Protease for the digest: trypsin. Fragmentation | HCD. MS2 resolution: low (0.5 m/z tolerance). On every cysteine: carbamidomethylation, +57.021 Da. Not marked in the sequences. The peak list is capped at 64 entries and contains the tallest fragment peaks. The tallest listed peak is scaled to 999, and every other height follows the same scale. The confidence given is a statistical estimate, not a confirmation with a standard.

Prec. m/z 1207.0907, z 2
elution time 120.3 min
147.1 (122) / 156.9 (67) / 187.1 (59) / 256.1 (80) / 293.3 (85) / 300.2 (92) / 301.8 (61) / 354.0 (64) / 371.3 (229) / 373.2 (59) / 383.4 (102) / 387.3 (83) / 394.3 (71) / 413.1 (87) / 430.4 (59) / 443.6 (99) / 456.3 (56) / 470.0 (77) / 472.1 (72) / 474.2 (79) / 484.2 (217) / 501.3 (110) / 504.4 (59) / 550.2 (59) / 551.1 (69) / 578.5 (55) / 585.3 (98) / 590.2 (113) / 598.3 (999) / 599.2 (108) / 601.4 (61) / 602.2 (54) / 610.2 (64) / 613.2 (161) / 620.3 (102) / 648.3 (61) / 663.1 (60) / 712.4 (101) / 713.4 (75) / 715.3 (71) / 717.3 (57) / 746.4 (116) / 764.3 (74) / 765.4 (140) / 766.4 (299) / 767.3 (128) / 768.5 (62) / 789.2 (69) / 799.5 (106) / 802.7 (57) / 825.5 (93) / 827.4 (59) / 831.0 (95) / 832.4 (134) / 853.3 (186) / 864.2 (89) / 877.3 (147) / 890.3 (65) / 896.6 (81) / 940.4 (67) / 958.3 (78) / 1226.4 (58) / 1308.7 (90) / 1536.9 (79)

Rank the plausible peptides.
  YETPSDAIEVISPASSPAPPQEK, 0.99

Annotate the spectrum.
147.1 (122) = y1 / 156.9 (67) = unknown / 187.1 (59) = unknown / 256.1 (80) = unknown / 293.3 (85) = unknown / 300.2 (92) = unknown / 301.8 (61) = unknown / 354.0 (64) = unknown / 371.3 (229) = unknown / 373.2 (59) = unknown / 383.4 (102) = unknown / 387.3 (83) = unknown / 394.3 (71) = b3 / 413.1 (87) = unknown / 430.4 (59) = unknown / 443.6 (99) = unknown / 456.3 (56) = unknown / 470.0 (77) = unknown / 472.1 (72) = unknown / 474.2 (79) = b4-NH3 / 484.2 (217) = y4-NH3 / 501.3 (110) = y4 / 504.4 (59) = unknown / 550.2 (59) = a5 / 551.1 (69) = unknown / 578.5 (55) = unknown / 585.3 (98) = unknown / 590.2 (113) = unknown / 598.3 (999) = y5 / 599.2 (108) = y5 iso1 / 601.4 (61) = unknown / 602.2 (54) = unknown / 610.2 (64) = unknown / 613.2 (161) = unknown / 620.3 (102) = unknown / 648.3 (61) = unknown / 663.1 (60) = unknown / 712.4 (101) = unknown / 713.4 (75) = unknown / 715.3 (71) = unknown / 717.3 (57) = unknown / 746.4 (116) = b7-H2O / 764.3 (74) = b7 / 765.4 (140) = unknown / 766.4 (299) = y7 / 767.3 (128) = y7 iso1 / 768.5 (62) = unknown / 789.2 (69) = unknown / 799.5 (106) = unknown / 802.7 (57) = unknown / 825.5 (93) = y16 2+ / 827.4 (59) = unknown / 831.0 (95) = unknown / 832.4 (134) = unknown / 853.3 (186) = y8 / 864.2 (89) = unknown / 877.3 (147) = b8 / 890.3 (65) = unknown / 896.6 (81) = unknown / 940.4 (67) = y9 / 958.3 (78) = unknown / 1226.4 (58) = unknown / 1308.7 (90) = y13 / 1536.9 (79) = y15

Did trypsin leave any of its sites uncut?
None.

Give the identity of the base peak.
It is y5 at m/z 598.3: the last 5 residues (PPQEK), charge 1+.